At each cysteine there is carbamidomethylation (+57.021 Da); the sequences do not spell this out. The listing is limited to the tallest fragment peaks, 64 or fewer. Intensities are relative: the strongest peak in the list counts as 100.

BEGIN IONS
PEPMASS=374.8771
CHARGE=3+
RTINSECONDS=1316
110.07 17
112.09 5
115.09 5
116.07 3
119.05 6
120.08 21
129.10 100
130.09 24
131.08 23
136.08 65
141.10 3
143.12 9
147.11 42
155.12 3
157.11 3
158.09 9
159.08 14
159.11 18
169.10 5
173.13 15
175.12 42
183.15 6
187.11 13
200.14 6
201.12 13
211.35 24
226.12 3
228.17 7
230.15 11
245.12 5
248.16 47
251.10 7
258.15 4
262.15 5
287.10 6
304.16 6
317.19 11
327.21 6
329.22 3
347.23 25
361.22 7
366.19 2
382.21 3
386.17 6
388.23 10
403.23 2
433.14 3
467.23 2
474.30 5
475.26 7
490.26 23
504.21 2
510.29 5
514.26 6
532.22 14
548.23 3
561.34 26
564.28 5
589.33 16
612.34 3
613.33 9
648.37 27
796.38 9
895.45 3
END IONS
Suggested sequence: VKVGNDYVTK
Confidence in the match: 99%
Mods: none | Formula: C50H83N13O16 | Monoisotopic mass: 1121.6081 Da | Bond coverage: 6 of 9 | Neutral mass: 1121.609 Da | Order not fixed by the main ion series: V1-K2, G4-D6
Marked peaks: [(116.07, "y2-NH3++"), (129.10, "y1-H2O"), (130.09, "y1-NH3"), (136.08, "Y immonium"), (147.11, "y1"), (155.12, "b3-H2O++"), (228.17, "b2"), (230.15, "y2-H2O"), (248.16, "y2"), (287.10, "GND internal"), (304.16, "y5-H2O++"), (329.22, "y3-H2O"), (347.23, "y3"), (386.17, "VGND internal"), (510.29, "y4"), (613.33, "b6"), (796.38, "y7"), (895.45, "y8")]

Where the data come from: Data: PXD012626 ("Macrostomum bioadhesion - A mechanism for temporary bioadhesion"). Organism(s): Macrostomum lignano. Footprint, tail tissue or PNA pull-down proteins reduced (DTT), alkylated (iodoacetamide), digested with trypsin, chymotrypsin, V8, LysC or LysN, ZipTip C18 cleanup; nano-HPLC C18 column coupled to Q Exactive. Sample details: strain: DV1; material: tail tissue; extract: deglycosylated. The protease used was trypsin. Fragmentation: HCD; instrument: Q Exactive.